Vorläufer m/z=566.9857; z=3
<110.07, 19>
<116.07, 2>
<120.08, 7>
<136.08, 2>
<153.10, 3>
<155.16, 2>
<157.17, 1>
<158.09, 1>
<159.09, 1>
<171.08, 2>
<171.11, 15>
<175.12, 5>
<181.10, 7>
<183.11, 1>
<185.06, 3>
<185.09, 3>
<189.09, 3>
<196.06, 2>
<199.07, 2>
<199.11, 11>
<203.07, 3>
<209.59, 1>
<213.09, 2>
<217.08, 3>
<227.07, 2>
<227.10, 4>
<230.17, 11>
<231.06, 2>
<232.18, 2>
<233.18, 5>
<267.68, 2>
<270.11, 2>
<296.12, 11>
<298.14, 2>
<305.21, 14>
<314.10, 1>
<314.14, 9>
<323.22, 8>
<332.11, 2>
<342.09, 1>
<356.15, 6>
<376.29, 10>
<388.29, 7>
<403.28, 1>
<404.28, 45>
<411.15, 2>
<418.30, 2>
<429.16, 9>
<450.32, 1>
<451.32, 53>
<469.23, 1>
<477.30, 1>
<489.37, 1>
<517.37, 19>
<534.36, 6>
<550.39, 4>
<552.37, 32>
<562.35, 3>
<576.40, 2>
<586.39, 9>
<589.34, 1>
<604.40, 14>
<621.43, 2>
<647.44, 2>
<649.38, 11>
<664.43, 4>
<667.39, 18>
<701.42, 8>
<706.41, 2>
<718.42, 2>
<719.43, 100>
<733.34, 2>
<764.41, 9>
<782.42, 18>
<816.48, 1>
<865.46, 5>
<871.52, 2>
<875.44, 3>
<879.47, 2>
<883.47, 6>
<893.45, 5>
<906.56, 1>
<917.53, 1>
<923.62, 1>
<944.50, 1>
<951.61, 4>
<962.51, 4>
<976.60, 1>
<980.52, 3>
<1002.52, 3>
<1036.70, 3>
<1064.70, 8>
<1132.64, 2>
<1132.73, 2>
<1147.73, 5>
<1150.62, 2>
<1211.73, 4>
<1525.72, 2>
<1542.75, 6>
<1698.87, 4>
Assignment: (tmtpro)-VLSDPTDDTK(tmtpro)
Estimated confidence: very high
Modified residues: a TMTpro tag on the N-terminus and a TMTpro tag on K10
Molecular formula: C61[13C]14H125N13[15N]4O26
Precursor mass error: +1.2 ppm
Backbone bonds with an ion: 9 of 9
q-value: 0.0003
Residues whose order the peaks leave open: none
Assignments: 451.32 (y(1)) | 552.37 (y(2)) | 667.39 (y(3)) | 782.42 (y(4)) | 883.47 (y(5)) | 980.52 (y(6)) | 404.28 (b(1)) | 517.37 (b(2)) | 604.40 (b(3)) | 719.43 (b(4)) | 816.48 (b(5)) | 917.53 (b(6)) | 534.36 (y(2)-H2O) | 267.68 (y(2)-H2O²⁺) | 649.38 (y(3)-H2O) | 764.41 (y(4)-H2O) | 865.46 (y(5)-H2O) | 962.51 (y(6)-H2O) | 586.39 (b(3)-H2O) | 701.42 (b(4)-H2O) | 376.29 (a(1)) | 489.37 (a(2)) | 576.40 (a(3)) | 171.11 (internal-PT-CO) | 181.10 (internal-PT-H2O) | 185.06 (internal-SD-H2O) | 185.09 (internal-DP-CO) | 189.09 (internal-TD-CO) | 199.07 (internal-TD-H2O) | 199.11 (internal-PT) | 203.07 (internal-SD) | 213.09 (internal-DP) | 217.08 (internal-TD) | 231.06 (internal-DD) | 296.12 (internal-DPT-H2O) | 314.10 (internal-TDD-H2O) | 314.14 (internal-DPT) | 332.11 (internal-TDD) | 429.16 (internal-DPTD) | 305.21 (intact tag)

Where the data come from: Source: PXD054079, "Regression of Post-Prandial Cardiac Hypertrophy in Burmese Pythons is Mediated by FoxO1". The sample was sourced from Python bivittatus. The sample: material: heart ventricle tissue; mixed: pooled feeding timepoints (TMT multiplex). Digestion was done with trypsin. Acquisition instrument: Q Exactive HF-X. Fragment peaks have been charge-reduced to 1+ wherever their charge could be determined.